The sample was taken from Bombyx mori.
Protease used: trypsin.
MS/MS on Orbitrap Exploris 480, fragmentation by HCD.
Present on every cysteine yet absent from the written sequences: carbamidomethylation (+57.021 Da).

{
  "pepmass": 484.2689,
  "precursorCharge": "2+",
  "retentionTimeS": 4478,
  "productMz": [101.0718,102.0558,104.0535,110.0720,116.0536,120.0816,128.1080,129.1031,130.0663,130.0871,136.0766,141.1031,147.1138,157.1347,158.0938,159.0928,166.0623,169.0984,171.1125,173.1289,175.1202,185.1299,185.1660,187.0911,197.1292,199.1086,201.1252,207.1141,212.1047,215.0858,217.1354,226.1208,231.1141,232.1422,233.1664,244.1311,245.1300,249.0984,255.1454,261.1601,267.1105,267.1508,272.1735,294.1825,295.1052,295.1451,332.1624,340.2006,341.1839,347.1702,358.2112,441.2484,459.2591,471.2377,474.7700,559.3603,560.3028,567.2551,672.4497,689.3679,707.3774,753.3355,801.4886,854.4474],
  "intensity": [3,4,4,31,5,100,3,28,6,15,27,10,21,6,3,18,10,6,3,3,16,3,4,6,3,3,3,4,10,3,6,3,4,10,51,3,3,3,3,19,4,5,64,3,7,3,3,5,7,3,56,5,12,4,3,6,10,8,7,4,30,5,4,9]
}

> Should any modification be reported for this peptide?
No reportable modification.

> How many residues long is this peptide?
Residue count: 8.

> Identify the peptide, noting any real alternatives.
LFFTTPNK [confident, 99%]

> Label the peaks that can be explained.
- immonium F, 120.0816
- y1-H2O, 129.1031
- y1-NH3, 130.0871
- y1, 147.1138
- int(TP-CO), 171.1125
- int(TP), 199.1086
- int(PN), 212.1047
- a2, 233.1664
- y2-NH3, 244.1311
- b2, 261.1601
- int(FF-CO), 267.1508
- int(FF), 295.1451
- y3-H2O, 340.2006
- y3-NH3, 341.1839
- y3, 358.2112
- y4-H2O, 441.2484
- y4, 459.2591
- y5, 560.3028
- b6-H2O, 689.3679
- b6, 707.3774
- y7, 854.4474